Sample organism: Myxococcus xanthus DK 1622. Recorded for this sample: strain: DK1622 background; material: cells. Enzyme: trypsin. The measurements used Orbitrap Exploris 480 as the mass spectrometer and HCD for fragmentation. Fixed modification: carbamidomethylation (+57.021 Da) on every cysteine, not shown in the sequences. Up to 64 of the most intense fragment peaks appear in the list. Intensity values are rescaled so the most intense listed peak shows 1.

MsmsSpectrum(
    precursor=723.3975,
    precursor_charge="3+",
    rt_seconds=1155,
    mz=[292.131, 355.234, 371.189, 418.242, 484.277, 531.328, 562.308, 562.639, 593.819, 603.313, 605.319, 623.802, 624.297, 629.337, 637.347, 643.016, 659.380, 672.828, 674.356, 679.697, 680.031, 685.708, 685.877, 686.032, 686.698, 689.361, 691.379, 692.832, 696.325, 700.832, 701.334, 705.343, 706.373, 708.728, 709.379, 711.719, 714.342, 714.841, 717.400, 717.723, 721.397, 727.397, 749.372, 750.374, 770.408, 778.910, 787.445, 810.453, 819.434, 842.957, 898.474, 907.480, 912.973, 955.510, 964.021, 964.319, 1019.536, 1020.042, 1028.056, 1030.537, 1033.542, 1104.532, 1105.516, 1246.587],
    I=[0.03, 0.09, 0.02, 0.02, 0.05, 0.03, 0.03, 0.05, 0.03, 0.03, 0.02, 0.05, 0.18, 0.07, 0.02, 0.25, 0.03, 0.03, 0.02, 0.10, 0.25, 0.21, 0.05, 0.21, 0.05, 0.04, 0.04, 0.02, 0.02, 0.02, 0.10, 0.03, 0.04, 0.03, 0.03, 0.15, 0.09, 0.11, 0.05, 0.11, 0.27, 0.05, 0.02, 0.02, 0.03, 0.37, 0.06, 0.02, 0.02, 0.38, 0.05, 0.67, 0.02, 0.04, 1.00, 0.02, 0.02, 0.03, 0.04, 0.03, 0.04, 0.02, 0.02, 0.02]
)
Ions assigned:
- y4, 418.242
- y5, 531.328
- y6, 659.380
- y7, 787.445
- y9, 1030.537
- y10++, 593.819
- y11++, 629.337
- y12++, 685.877
- y13++, 721.397
- y14++, 778.910
- y15++, 842.957
- y16++, 907.480
- y16+++, 605.319
- y17++, 964.021
- y17+++, 643.016
- y18++, 1028.056
- y18+++, 685.708
- b3, 355.234
- b4, 484.277
- b6, 727.397
- b12++, 691.379
- b14++, 819.434
- y7-NH3, 770.408
- y8-H2O, 898.474
- y17-NH3++, 955.510
- y18-NH3++, 1019.536
- b6-H2O, 709.379
- prec-H2O+++, 717.400
- prec-NH3+++, 717.723
- y18-NH3++ 13C, 1020.042
Possible sequences: {"LQIEKDALARNEQQLATAR": 0.99}
Elemental formula: C91H158N30O31; Theoretical neutral mass: 2167.1709 Da; Matched intensity: 68%; Backbone bonds with an ion: 14 of 18; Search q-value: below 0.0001; Taxon: Myxococcus xanthus